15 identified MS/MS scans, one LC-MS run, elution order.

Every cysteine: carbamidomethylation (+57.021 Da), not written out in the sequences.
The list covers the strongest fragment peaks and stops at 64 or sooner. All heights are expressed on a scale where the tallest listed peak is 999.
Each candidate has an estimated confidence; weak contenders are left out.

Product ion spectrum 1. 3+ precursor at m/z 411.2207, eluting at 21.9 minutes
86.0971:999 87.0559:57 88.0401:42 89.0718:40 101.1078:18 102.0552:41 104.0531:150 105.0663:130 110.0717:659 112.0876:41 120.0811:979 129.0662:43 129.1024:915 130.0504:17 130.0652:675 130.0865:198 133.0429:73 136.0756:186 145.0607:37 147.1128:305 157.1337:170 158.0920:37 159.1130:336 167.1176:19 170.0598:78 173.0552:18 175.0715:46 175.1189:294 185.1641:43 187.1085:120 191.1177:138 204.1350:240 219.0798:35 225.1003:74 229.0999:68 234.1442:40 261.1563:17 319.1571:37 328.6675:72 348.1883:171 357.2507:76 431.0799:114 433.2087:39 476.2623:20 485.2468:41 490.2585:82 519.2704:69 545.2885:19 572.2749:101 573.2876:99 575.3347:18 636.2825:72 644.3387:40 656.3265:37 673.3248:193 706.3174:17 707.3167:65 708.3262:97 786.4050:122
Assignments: 86.0971 immonium L/I | 101.1078 a1+ | 104.0531 immonium M | 110.0717 immonium H | 129.1024 y1-H2O+ | 130.0865 y1-NH3+ | 147.1128 y1+ | 187.1085 y2-NH3+ | 204.1350 y2+ | 261.1563 y3+ | 348.1883 y4+ | 485.2468 y5+ | 572.2749 y6+ | 673.3248 y7+ | 786.4050 y8+
Candidates:
  KMSVLTSHSGGK	0.99

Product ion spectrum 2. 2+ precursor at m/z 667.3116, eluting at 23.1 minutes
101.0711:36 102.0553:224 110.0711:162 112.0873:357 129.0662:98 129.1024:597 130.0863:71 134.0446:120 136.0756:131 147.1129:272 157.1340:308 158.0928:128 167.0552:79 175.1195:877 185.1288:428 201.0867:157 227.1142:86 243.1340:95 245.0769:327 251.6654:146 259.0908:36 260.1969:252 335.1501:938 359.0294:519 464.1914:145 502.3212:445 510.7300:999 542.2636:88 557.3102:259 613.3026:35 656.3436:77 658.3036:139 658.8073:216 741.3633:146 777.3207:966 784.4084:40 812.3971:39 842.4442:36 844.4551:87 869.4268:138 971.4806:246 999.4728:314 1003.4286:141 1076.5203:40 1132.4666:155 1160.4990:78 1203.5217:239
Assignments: 102.0553 immonium E | 112.0873 immonium R-NH3 | 157.1340 a2+ | 158.0928 y1-NH3+ | 175.1195 y1+ | 185.1288 b2+ | 201.0867 int(AE) | 259.0908 int(EE) | 335.1501 y2+ | 464.1914 y3+ | 510.7300 y8++ | 557.3102 b5+ | 658.3036 parent-H2O++ | 658.8073 parent-H2O++ iso1 | 777.3207 y6+ | 971.4806 a9+ | 999.4728 b9+ | 1003.4286 y8-NH3+ | 1132.4666 y9-NH3+
Candidates:
  IAESRPSEECR	0.99
Likely co-fragmented peptide: RDAAQAAGAGAEED, 2+, precursor 666.29. Ions: 134.0446 y1+ | 613.3026 b6+ | 741.3633 b8+ | 812.3971 b9+ | 869.4268 b10+

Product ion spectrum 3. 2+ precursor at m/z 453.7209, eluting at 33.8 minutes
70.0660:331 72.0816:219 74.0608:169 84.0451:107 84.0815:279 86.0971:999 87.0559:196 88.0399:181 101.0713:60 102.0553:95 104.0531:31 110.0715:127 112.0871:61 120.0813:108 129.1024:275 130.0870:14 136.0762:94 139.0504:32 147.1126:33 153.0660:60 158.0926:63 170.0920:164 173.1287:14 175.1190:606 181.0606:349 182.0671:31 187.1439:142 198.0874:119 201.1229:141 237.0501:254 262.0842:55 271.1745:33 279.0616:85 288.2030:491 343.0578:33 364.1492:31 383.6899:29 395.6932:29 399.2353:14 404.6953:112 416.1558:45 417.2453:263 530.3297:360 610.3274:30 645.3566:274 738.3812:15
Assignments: 84.0451 immonium E-H2O | 86.0971 immonium L/I | 87.0559 a1+ | 88.0399 immonium D | 102.0553 immonium E | 104.0531 immonium M | 112.0871 immonium R-NH3 | 158.0926 y1-NH3+ | 175.1190 y1+ | 198.0874 b2-CH4SO+ | 262.0842 b2+ | 271.1745 y2-NH3+ | 288.2030 y2+ | 399.2353 y3-H2O+ | 417.2453 y3+ | 530.3297 y4+ | 645.3566 y5+
Candidates:
  NM(ox)DLEIR	0.99

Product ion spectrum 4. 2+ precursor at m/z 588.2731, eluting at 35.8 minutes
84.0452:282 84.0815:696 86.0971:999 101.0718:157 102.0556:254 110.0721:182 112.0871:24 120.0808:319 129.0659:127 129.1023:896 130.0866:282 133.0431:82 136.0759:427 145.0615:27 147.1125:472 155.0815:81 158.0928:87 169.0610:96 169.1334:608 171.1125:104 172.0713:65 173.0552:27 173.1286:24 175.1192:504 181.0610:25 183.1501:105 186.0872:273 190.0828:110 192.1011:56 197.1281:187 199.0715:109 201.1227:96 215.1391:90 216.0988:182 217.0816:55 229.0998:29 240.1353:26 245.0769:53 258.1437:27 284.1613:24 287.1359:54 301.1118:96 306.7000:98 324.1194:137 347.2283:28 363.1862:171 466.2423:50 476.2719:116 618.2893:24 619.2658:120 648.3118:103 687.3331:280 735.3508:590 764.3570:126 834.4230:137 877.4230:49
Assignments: 84.0452 immonium E-H2O | 84.0815 immonium K-NH3 | 86.0971 immonium L/I | 102.0556 a1+ | 129.1023 y1-H2O+ | 130.0866 y1-NH3+ | 147.1125 y1+ | 217.0816 a2+ | 245.0769 b2+ | 258.1437 y2-H2O+ | 284.1613 int(PVS) | 324.1194 b3-H2O+ | 363.1862 y3+ | 466.2423 y9++ | 476.2719 y4+ | 648.3118 y6+ | 735.3508 y7+ | 834.4230 y8+
Candidates:
  EDPVSGDLSEK	0.99

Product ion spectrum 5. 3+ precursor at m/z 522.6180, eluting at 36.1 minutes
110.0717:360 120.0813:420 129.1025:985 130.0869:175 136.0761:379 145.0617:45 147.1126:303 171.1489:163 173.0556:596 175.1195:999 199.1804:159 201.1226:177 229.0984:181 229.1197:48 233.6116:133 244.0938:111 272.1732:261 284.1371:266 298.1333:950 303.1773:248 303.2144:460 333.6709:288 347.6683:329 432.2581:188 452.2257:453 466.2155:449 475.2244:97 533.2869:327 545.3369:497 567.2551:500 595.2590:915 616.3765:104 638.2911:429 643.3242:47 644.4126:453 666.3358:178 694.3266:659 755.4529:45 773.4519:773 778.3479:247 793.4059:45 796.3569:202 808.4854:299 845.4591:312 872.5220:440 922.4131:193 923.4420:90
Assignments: 110.0717 immonium H | 175.1195 y1+ | 201.1226 int(EV-CO) | 229.1197 int(EV) | 233.6116 b4++ | 298.1333 b5++ | 303.2144 y2+ | 347.6683 b6++ | 432.2581 y3+ | 466.2155 b4+ | 545.3369 y4+ | 595.2590 b5+ | 644.4126 y5+ | 666.3358 a6+ | 694.3266 b6+ | 773.4519 y6+ | 793.4059 b7+ | 872.5220 y7+
Candidates:
  RGHDEVVEVIEKR	0.99

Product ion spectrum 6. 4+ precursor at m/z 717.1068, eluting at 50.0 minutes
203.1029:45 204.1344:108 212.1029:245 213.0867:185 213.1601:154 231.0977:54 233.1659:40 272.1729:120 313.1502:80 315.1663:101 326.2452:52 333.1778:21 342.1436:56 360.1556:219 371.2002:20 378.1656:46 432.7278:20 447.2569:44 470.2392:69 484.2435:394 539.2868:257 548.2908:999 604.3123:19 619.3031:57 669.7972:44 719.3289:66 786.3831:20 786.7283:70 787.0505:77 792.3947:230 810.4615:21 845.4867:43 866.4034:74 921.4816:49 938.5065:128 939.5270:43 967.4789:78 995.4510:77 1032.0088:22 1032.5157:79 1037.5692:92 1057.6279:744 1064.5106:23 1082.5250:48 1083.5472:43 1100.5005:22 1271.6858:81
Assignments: 203.1029 a2+ | 204.1344 y2+ | 213.0867 b2-H2O+ | 231.0977 b2+ | 313.1502 int(PNT) | 315.1663 y3-H2O+ | 333.1778 y3+ | 360.1556 b3-H2O+ | 378.1656 b3+ | 470.2392 y4+ | 792.3947 y22+++ | 810.4615 y7+ | 921.4816 y8-NH3+ | 938.5065 y8+ | 1032.0088 y19++ | 1037.5692 y9+ | 1082.5250 y20++ | 1271.6858 y11+
Candidates:
  ETFLPNTSESDKASSPHVQVQLHEGK	0.90

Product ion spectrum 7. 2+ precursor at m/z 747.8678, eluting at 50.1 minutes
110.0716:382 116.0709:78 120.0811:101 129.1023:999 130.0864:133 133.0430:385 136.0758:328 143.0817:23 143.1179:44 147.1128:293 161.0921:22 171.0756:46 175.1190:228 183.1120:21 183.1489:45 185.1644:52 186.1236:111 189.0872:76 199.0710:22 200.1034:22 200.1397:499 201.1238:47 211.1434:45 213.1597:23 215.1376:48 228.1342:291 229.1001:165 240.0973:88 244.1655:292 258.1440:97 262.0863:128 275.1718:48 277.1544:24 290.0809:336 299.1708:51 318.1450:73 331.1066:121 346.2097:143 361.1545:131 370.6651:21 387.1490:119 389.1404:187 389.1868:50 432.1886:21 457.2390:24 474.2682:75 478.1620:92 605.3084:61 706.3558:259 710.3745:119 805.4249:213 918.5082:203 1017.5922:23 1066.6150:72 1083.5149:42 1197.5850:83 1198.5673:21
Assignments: 129.1023 y1-H2O+ | 130.0864 y1-NH3+ | 133.0430 immonium C(cam) | 147.1128 y1+ | 161.0921 a2+ | 171.0756 b2-H2O+ | 189.0872 b2+ | 258.1440 y2-NH3+ | 275.1718 y2+ | 331.1066 b3-H2O+ | 346.2097 y3+ | 361.1545 int(TMQ) | 432.1886 int(TMQA) | 457.2390 y4-NH3+ | 474.2682 y4+ | 478.1620 b4+ | 605.3084 y5+ | 706.3558 y6+ | 805.4249 y7+ | 918.5082 y8+
Candidates:
  STCEVLVTMQAQK	0.99

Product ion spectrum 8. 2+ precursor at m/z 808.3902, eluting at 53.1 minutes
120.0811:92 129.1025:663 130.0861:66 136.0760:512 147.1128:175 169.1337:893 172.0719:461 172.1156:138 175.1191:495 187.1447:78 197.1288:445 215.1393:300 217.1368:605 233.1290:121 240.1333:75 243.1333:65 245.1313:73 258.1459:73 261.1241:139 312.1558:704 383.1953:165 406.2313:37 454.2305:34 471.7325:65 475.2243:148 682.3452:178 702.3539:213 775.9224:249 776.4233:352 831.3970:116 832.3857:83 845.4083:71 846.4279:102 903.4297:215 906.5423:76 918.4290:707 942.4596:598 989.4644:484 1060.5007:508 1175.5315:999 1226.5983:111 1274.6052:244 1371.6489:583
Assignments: 169.1337 int(PV-CO) | 172.0719 int(GN) | 175.1191 y1+ | 197.1288 int(PV) | 217.1368 a2+ | 245.1313 b2+ | 312.1558 int(PVD) | 383.1953 int(PVDA) | 454.2305 int(PVDAA) | 475.2243 y4+ | 702.3539 y6+ | 831.3970 y7+ | 918.4290 y8+ | 989.4644 y9+ | 1060.5007 y10+ | 1175.5315 y11+ | 1274.6052 y12+ | 1371.6489 y13+
Candidates:
  MIPVDAASENLGNER	0.99

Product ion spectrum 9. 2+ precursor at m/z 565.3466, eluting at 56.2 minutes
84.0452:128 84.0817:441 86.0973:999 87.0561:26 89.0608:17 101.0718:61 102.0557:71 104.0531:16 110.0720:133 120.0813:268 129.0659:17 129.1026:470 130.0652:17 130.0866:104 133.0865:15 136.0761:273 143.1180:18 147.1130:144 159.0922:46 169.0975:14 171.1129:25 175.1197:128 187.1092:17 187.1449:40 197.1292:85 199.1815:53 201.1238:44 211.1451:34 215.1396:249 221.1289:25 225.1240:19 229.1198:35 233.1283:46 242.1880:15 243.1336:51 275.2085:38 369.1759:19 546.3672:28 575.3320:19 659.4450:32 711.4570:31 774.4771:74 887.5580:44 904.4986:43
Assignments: 84.0452 immonium E-H2O | 84.0817 immonium K-NH3 | 86.0973 immonium L/I | 102.0557 a1+ | 129.1026 y1-H2O+ | 130.0866 y1-NH3+ | 147.1130 y1+ | 201.1238 int(SI) | 215.1396 a2+ | 225.1240 b2-H2O+ | 229.1198 int(LD) | 242.1880 int(IK) | 243.1336 b2+ | 275.2085 y2+ | 546.3672 y5+ | 659.4450 y6+ | 774.4771 y7+ | 887.5580 y8+
Candidates:
  ELLDLASIKK	0.99

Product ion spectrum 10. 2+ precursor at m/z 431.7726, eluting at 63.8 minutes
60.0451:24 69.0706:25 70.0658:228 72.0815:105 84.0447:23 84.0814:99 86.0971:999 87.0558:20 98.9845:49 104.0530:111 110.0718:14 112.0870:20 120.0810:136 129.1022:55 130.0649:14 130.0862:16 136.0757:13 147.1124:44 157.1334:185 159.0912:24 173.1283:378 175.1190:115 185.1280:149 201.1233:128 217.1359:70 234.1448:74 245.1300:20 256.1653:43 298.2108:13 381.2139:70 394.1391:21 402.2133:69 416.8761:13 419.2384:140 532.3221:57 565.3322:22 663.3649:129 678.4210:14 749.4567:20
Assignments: 60.0451 immonium S | 84.0814 immonium K-NH3 | 86.0971 immonium L/I | 120.0810 immonium F | 129.1022 y1-H2O+ | 130.0862 y1-NH3+ | 147.1124 y1+ | 157.1334 a2+ | 185.1280 b2+ | 234.1448 y2+ | 256.1653 int(ALA) | 298.2108 b3+ | 381.2139 y3+ | 565.3322 y5+ | 678.4210 y6+ | 749.4567 y7+
Candidates:
  IALAIFSK	0.99

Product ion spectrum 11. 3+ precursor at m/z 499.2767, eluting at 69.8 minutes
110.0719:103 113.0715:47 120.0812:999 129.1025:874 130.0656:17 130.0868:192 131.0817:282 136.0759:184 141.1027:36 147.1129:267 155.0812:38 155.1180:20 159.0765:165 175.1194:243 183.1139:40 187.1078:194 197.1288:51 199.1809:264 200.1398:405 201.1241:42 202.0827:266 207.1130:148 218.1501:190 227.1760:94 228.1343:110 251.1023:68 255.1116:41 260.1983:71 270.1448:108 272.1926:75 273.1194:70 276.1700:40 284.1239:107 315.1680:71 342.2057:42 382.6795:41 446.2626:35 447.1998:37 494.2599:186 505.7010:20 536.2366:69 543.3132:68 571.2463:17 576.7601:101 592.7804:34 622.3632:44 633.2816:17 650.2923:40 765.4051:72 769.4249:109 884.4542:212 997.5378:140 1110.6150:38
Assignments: 120.0812 immonium F | 129.1025 y1-H2O+ | 130.0868 y1-NH3+ | 131.0817 a2+ | 147.1129 y1+ | 159.0765 b2+ | 199.1809 int(IL-CO) | 200.1398 y2-H2O+ | 201.1241 y2-NH3+ | 202.0827 int(SN) | 218.1501 y2+ | 227.1760 int(IL) | 228.1343 int(NI) | 255.1116 b3-H2O+ | 273.1194 b3+ | 276.1700 int(FK) | 315.1680 int(SNI) | 494.2599 y4+ | 769.4249 y6+ | 884.4542 y7+ | 997.5378 y8+ | 1110.6150 y9+
Candidates:
  ASNILIDFKFEAK	0.99

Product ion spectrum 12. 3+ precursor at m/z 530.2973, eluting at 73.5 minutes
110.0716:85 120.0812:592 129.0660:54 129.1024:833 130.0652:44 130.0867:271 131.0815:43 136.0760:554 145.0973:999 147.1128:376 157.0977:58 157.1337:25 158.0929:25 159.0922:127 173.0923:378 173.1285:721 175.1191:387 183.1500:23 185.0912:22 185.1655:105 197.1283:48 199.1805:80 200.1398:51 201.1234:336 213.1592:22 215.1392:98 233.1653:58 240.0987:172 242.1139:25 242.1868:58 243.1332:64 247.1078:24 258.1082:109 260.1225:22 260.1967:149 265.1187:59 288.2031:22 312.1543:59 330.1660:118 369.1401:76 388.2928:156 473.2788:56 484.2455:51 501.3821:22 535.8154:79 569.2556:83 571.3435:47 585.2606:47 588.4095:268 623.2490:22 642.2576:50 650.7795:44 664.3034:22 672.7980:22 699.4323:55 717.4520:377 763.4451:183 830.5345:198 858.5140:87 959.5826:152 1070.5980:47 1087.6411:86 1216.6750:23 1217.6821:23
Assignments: 129.1024 y1-H2O+ | 130.0867 y1-NH3+ | 145.0973 a2+ | 147.1128 y1+ | 173.0923 b2+ | 242.1139 b3-H2O+ | 242.1868 y2-H2O+ | 260.1225 b3+ | 260.1967 y2+ | 312.1543 int(SLE-H2O) | 330.1660 int(SLE) | 388.2928 y3+ | 484.2455 b5-H2O+ | 501.3821 y4+ | 535.8154 y9-NH3++ | 588.4095 y5+ | 699.4323 y6-H2O+ | 717.4520 y6+ | 830.5345 y7+ | 959.5826 y8+ | 1070.5980 y9-NH3+ | 1087.6411 y9+ | 1216.6750 y10+ | 1217.6821 y10+ iso1
Candidates:
  TASLEQEIESLKLK	0.99

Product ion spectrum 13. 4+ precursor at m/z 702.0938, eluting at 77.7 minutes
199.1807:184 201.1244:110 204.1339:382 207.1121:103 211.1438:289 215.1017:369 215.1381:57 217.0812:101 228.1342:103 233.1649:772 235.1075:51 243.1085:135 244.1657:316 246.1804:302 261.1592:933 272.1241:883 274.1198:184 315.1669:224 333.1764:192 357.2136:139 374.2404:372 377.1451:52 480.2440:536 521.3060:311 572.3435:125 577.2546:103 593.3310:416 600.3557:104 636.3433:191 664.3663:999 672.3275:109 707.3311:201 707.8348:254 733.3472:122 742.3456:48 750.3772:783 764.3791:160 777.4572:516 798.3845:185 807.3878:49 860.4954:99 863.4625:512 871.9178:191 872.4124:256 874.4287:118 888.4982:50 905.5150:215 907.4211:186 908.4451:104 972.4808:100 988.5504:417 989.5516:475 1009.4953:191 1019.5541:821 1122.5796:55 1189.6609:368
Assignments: 233.1649 a2+ | 246.1804 y2+ | 261.1592 b2+ | 357.2136 y3-NH3+ | 374.2404 b3+ | 377.1451 int(NDF) | 521.3060 y4+ | 707.3311 b12++ | 707.8348 b12++ iso1 | 733.3472 y6-NH3+ | 750.3772 y6+ | 798.3845 b14-H2O++ | 807.3878 b14++ | 863.4625 y7+ | 871.9178 b15++ | 872.4124 b15++ iso1 | 907.4211 b16++
Candidates:
  IFILCDHDRDGALSEAELNDFQVK	0.90

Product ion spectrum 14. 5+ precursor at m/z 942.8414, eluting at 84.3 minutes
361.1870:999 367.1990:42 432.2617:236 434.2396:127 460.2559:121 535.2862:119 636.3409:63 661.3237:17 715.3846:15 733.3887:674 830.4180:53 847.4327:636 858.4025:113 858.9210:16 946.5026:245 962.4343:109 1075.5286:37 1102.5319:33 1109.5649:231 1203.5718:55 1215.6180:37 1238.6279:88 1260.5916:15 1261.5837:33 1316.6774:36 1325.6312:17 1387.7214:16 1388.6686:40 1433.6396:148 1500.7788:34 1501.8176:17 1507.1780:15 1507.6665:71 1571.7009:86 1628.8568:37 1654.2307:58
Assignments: 361.1870 b3+ | 367.1990 y6++ | 432.2617 a4+ | 434.2396 y3+ | 460.2559 b4+ | 535.2862 y4+ | 636.3409 y5+ | 715.3846 y6-H2O+ | 733.3887 y6+ | 847.4327 y7+ | 946.5026 y8+ | 1109.5649 y9+
Candidates:
  FVNVPVNSFYKEHLTALQSGCCKPSDECGFEYVNPTTWTK	0.90

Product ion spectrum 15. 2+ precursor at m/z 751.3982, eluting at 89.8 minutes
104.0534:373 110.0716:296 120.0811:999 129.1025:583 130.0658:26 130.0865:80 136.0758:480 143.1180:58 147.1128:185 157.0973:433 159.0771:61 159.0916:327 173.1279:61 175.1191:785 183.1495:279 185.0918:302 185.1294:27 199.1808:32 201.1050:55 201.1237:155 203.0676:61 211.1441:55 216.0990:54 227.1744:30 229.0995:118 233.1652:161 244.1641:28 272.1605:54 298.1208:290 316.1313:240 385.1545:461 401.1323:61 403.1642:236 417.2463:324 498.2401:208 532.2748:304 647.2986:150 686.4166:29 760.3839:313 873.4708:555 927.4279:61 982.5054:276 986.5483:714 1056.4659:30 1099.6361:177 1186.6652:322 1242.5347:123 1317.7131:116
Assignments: 104.0534 immonium M | 157.0973 a2+ | 173.1279 int(SI-CO) | 175.1191 y1+ | 185.0918 b2+ | 199.1808 int(II-CO) | 201.1050 int(PM-CO) | 201.1237 int(SI) | 227.1744 int(II) | 229.0995 int(PM) | 298.1208 b3-H2O+ | 316.1313 b3+ | 385.1545 b4-H2O+ | 403.1642 b4+ | 417.2463 y3+ | 498.2401 b5-H2O+ | 532.2748 y4+ | 647.2986 y5+ | 760.3839 y6+ | 873.4708 y7+ | 986.5483 y8+ | 1099.6361 y9+ | 1186.6652 y10+ | 1317.7131 y11+
Candidates:
  SPMSIIILDDIER	0.99

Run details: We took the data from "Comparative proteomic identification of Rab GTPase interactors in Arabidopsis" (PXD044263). Source organism: Arabidopsis thaliana. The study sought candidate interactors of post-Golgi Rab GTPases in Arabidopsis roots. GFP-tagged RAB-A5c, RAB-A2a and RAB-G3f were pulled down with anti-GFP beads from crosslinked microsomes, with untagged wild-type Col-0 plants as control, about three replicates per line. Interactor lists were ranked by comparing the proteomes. Experimental condition: strain: Col-0; material: roots; treatment: naphthyl acetic acid; dose: 5 µM; time: 3 days after treatment (17 days growth); medium: 0.3x Murashige and Skoog, 1% sucrose, liquid; extract: anti-GFP co-immunoprecipitation of crosslinked microsomes. The digesting enzyme was trypsin. The measurements were made on Q Exactive.